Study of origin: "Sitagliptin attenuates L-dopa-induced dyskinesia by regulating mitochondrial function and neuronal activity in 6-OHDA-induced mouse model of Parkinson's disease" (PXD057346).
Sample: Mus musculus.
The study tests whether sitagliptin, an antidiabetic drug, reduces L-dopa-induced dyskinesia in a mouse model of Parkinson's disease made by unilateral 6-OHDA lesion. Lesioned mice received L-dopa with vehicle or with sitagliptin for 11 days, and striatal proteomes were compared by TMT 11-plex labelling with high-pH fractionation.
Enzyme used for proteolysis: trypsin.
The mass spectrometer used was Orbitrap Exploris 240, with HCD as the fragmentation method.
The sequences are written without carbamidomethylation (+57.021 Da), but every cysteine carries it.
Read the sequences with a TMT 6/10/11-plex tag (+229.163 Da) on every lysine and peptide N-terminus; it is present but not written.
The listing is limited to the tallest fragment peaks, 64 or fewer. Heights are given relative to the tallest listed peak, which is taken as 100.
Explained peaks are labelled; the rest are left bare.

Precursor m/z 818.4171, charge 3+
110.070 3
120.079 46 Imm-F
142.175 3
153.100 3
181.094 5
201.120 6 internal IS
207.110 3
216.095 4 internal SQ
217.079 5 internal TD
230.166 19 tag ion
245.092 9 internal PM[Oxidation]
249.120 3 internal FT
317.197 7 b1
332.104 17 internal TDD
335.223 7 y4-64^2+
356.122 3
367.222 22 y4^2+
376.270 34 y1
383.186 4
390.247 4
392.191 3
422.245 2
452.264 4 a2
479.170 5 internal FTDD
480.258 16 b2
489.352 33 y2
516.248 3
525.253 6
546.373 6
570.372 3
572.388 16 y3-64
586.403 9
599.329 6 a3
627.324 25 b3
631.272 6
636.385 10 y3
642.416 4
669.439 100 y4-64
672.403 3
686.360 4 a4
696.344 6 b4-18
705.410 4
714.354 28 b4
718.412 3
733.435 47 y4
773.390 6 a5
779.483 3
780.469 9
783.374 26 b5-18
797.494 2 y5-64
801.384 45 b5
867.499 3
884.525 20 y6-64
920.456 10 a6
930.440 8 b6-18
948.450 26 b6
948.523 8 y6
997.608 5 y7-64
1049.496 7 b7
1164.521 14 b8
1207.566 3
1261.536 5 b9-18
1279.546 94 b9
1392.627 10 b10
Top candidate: SYFSSFTDDIISQPM[Oxidation]LK
Estimated confidence: secure, 99%
PTMs: oxidation on M15; Elemental formula: C106[13C]8H175N21[15N]2O34S; Cleavages seen: 15 of 16; Measured neutral mass: 2452.229 Da